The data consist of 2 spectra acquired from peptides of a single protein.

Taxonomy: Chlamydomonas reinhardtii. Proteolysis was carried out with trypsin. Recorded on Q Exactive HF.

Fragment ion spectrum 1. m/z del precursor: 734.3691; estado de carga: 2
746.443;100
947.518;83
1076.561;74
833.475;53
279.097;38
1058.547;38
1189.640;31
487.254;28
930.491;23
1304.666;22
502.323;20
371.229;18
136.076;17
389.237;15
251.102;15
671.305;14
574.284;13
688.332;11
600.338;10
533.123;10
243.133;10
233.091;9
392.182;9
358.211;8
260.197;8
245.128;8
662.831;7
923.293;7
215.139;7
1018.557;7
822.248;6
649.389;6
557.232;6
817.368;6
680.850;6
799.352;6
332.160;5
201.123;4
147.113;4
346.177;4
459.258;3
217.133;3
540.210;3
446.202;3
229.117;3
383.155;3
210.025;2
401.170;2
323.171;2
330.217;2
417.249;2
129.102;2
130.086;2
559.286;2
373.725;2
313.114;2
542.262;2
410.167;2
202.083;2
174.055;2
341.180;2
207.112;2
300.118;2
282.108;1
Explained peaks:
129.102 y1-H2O
130.086 y1-NH3
136.076 imm. Y
147.113 y1
201.123 DL-CO internal
202.083 NS internal
215.139 LE-CO internal
217.133 PF-CO internal
229.117 DL internal
243.133 LE internal
245.128 PF internal
251.102 a2
260.197 y2
279.097 b2
332.160 SPF internal
358.211 PFI internal
371.229 y3-H2O
373.725 y6++
389.237 y3
392.182 b3
446.202 NSPF internal
487.254 PFIE internal
502.323 y4
600.338 PFIEL internal
649.389 y5
746.443 y6
833.475 y7
930.491 y8-NH3
947.518 y8
1058.547 y9-H2O
1076.561 y9
1189.640 y10
1304.666 y11
Peptide: YDLENSPFIELK, 99%

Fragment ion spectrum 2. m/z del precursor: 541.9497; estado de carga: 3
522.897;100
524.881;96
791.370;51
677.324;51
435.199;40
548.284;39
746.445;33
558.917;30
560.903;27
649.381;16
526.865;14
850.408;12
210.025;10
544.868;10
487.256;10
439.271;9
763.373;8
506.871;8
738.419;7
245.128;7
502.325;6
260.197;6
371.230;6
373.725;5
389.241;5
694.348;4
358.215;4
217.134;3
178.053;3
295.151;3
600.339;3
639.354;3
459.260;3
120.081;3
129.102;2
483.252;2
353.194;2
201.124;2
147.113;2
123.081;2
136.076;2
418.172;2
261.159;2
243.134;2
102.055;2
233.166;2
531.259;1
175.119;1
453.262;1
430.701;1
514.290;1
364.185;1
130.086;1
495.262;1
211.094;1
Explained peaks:
102.055 imm. E
120.081 imm. F
129.102 y1-H2O
130.086 y1-NH3
136.076 imm. Y
147.113 y1
217.134 PF-CO internal
233.166 FI-CO internal
243.134 LE internal
245.128 PF internal
260.197 y2
261.159 FI internal
358.215 PFI internal
371.230 y3-H2O
373.725 y6++
389.241 y3
418.172 b3-NH3
430.701 b7-H2O++
435.199 b3
487.256 PFIE internal
502.325 y4
531.259 b4-NH3
548.284 b4
600.339 PFIEL internal
677.324 b5
746.445 y6
763.373 a6
791.370 b6
Peptide: RYDLENSPFIELK, 99%

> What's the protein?
Phospholipid/glycerol acyltransferase domain-containing protein (CHLRE_05g248150v5, A0A2K3DS05).

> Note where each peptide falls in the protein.
RYDLENSPFIELK (17-29), YDLENSPFIELK (18-29).

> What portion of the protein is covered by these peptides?
Of the 370 residues in the protein, the peptides cover 13, or 4%.